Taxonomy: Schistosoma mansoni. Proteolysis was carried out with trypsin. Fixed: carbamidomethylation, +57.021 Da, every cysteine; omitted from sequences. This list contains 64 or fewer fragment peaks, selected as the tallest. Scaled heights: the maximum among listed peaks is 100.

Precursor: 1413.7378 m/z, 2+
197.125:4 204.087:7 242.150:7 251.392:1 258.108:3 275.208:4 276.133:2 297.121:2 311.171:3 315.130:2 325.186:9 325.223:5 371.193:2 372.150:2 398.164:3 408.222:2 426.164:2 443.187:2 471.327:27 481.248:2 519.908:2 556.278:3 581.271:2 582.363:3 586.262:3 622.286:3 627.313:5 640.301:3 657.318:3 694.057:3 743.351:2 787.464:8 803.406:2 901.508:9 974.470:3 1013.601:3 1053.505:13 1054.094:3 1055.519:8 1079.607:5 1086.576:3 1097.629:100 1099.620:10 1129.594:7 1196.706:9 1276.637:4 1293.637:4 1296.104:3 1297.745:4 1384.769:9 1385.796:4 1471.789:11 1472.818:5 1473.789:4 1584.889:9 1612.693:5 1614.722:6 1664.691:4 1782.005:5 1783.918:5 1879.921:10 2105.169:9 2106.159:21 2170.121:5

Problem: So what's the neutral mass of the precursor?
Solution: Applying (m/z − 1.00728) × 2 yields 2825.461 Da.

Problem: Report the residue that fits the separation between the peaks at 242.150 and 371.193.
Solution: gap=129.043; residue=glutamate (E); residue mass=129.043

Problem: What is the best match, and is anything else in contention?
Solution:
1. IQENATPVQNM(ox)LSSTVPVNSTQPVKK (prob. 0.99)

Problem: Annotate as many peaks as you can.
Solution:
| m/z | ion |
|---|---|
| 275.21 | y2 |
| 471.33 | y4 |
| 787.46 | y7 |
| 901.51 | y8 |
| 1097.63 | y10 |
| 1196.71 | y11 |
| 1297.75 | y12 |
| 1384.77 | y13 |
| 1471.79 | y14 |
| 1584.89 | y15 |
| 2170.12 | y20 |
| 242.15 | b2 |
| 371.19 | b3 |
| 556.28 | b5 |
| 657.32 | b6 |
| 582.36 | y5-NH3 |
| 1079.61 | y10-H2O |
| 2106.16 | y20-CH4SO |
| 640.30 | b6-NH3 |
| 258.11 | int(QE) |
| 297.12 | int(ENA-H2O) |
| 311.17 | int(PVN) |
| 315.13 | int(ENA) |
| 325.19 | int(PVQ) |
| 325.22 | int(PVK) |
| 372.15 | int(QEN) |
| 443.19 | int(QENA) |
| 586.26 | int(PVQNM(ox)) |
| 627.31 | int(PVNSTQ) |

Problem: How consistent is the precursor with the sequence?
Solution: m/z calculated: 1413.7369. Resulting error: +0.6 ppm.

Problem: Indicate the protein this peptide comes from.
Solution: Putative rab15, 13, 10, 1, 35, 5, and (A0A3Q0KV72), residues 169 to 194.

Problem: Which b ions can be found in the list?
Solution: b2, b3, b5 and b6.

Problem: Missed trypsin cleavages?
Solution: Cleavage was missed after K25, for a total of 1.